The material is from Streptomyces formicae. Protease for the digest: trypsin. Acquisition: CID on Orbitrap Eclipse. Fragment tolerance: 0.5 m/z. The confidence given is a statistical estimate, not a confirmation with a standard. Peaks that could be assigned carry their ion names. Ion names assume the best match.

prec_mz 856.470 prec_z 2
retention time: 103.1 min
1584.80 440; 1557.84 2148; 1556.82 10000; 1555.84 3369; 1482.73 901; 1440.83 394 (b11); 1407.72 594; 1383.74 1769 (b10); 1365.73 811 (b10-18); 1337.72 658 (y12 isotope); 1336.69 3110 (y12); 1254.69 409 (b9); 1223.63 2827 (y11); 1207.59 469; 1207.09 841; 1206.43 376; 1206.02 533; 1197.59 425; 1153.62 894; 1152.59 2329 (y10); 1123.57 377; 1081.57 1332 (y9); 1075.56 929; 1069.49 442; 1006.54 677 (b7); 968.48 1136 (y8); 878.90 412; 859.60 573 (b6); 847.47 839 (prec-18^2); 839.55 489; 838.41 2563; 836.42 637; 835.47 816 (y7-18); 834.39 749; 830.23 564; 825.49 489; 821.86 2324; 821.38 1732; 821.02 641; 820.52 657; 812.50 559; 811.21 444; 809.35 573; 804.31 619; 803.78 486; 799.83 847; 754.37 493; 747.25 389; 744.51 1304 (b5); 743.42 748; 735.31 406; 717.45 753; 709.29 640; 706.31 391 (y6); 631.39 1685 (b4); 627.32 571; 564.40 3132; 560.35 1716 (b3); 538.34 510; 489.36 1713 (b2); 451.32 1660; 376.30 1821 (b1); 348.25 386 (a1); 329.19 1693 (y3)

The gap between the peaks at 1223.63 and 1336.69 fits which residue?
The separation is 113.06, consistent with leucine or isoleucine (L/I) at residue mass 113.08.

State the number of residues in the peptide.
Peptide length = 13 residues.

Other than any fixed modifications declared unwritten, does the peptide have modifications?
Yes, a TMTpro tag on the N-terminus.

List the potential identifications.
(tmtpro)-ALAALDFFTEGPR, very strong

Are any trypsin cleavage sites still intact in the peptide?
No site was missed.